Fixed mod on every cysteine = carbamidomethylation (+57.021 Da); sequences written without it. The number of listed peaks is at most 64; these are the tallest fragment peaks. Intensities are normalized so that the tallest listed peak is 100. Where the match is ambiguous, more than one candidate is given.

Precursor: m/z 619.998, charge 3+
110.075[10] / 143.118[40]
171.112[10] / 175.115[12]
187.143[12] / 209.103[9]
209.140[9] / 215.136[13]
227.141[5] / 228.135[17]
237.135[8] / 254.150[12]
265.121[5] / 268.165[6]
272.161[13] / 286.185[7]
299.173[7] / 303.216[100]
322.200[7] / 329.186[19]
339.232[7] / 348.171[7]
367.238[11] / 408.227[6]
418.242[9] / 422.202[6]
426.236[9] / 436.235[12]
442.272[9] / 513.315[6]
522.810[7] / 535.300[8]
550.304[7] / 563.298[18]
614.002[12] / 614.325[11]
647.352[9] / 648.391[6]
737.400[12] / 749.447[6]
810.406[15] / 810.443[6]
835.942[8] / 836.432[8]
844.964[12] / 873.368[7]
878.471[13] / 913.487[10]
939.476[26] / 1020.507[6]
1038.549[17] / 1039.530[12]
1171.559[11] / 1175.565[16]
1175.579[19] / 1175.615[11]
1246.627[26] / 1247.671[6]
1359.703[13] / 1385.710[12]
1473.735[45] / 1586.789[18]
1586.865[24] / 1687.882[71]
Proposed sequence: GITINIAHVEYQTDKR - 99%
Formula: C81H132N24O26
Explained intensity: 58%
Cleavages seen: 11 of 15
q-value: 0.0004
Annotated peaks: a2 at 143.118 | b2 at 171.112 | y1 at 175.115 | int AH at 209.103 | int HV-CO at 209.140 | int IN at 228.135 | int HV at 237.135 | b3-H2O at 254.150 | b3 at 272.161 | y2-NH3 at 286.185 | int NIA at 299.173 | y2 at 303.216 | b4-H2O at 367.238 | y3 at 418.242 | int NIAH at 436.235 | y14³⁺ at 563.298 | prec-H2O³⁺ at 614.002 | prec-NH3³⁺ at 614.325 | y5 at 647.352 | y6 at 810.406 | y14-NH3²⁺ at 835.942 | y8-H2O at 1020.507 | y9 at 1175.579 | y10 at 1246.627 | y11 at 1359.703 | y12 at 1473.735 | y14 at 1687.882

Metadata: The study checks expression of a recombinant fusion protein (MPB70 C-terminal region with the SARS-CoV-2 spike receptor-binding domain) in Mycobacterium bovis BCG. Culture filtrate and cell lysate of parental BCG and recombinant BCG 70C-RBD were separated by SDS-PAGE, and bands near 40 and 60 kDa were analysed by LC-MS/MS. Sample conditions: organism: Mycobacterium bovis BCG; medium: Sauton medium; extract: SDS-PAGE gel band, in-gel trypsin digest. Proteins were cut into peptides with trypsin. The instrument was TripleTOF 5600.